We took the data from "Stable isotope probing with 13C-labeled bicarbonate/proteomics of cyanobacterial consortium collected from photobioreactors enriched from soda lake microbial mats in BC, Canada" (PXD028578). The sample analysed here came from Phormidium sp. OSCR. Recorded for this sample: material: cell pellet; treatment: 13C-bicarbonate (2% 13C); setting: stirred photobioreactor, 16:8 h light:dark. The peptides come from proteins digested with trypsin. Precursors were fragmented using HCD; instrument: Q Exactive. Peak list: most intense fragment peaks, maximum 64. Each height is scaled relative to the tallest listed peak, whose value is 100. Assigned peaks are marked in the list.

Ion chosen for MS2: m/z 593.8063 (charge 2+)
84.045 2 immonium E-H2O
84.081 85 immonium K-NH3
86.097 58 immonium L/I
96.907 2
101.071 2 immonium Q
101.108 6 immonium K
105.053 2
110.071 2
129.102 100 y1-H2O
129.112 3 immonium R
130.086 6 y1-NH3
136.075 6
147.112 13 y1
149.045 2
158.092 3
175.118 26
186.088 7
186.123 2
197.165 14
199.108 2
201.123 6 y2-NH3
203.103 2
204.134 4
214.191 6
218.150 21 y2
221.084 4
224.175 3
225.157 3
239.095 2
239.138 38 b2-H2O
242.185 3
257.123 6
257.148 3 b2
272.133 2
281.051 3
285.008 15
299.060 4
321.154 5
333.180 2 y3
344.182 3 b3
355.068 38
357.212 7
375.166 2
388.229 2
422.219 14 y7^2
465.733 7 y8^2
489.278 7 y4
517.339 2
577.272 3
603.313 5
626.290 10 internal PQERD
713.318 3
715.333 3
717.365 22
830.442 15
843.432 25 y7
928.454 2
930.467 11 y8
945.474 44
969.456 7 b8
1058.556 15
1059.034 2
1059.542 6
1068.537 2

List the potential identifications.
[Acetyl]-TISPQERDAK (99%)
Likely also present: KIDLNNTNVR (2+, m/z 593.83): y1 175.118, b2 242.185, b3 357.212, y3 388.229, y6 717.365, y7 830.442, y8 945.474, y9 1058.556